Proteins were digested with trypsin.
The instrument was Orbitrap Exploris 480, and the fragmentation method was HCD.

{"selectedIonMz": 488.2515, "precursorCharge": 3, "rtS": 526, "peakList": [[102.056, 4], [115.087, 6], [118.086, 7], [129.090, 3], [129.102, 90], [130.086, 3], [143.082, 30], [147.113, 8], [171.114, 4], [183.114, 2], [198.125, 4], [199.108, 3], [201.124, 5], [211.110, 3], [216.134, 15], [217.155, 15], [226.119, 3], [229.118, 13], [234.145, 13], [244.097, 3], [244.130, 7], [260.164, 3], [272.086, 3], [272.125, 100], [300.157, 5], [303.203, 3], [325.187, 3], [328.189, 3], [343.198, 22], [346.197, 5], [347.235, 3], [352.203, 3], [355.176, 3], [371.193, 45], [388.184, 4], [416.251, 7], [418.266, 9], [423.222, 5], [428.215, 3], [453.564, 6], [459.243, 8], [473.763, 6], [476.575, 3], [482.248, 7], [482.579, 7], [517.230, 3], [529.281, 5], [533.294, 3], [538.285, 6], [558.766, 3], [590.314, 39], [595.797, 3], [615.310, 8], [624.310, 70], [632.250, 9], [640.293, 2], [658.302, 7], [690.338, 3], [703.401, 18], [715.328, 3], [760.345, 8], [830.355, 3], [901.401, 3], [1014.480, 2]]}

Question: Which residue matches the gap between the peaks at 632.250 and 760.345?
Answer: The gap equals 128.095 and corresponds to lysine (K), which has a residue mass of 128.095.

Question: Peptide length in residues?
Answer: Residue count: 14.

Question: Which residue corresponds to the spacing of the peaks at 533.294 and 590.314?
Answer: They sit 57.020 apart, and that matches glycine (G) (residue mass 57.021).

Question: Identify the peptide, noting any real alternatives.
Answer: {"SKGDEDKLGDALSK": "confident, 99%"}

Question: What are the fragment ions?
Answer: 102.056 is immonium E; 129.102 is y1-H2O; 130.086 is y1-NH3; 147.113 is y1; 171.114 is LG internal; 198.125 is b2-H2O; 199.108 is b2-NH3; 201.124 is y4-NH3++; 216.134 is b2; 234.145 is y2; 244.130 is DK internal; 300.157 is DAL internal; 343.198 is y7-H2O++; 352.203 is y7++; 388.184 is b4; 416.251 is y8++; 418.266 is y4; 428.215 is b8-H2O++; 459.243 is y13+++; 473.763 is y9++; 482.248 is precursor-H2O+++; 482.579 is precursor-NH3+++; 517.230 is b5; 529.281 is y10-H2O++; 533.294 is y5; 538.285 is y10++; 558.766 is b11++; 590.314 is y6; 595.797 is y11++; 615.310 is b12++; 624.310 is y12++; 632.250 is b6; 703.401 is y7; 760.345 is b7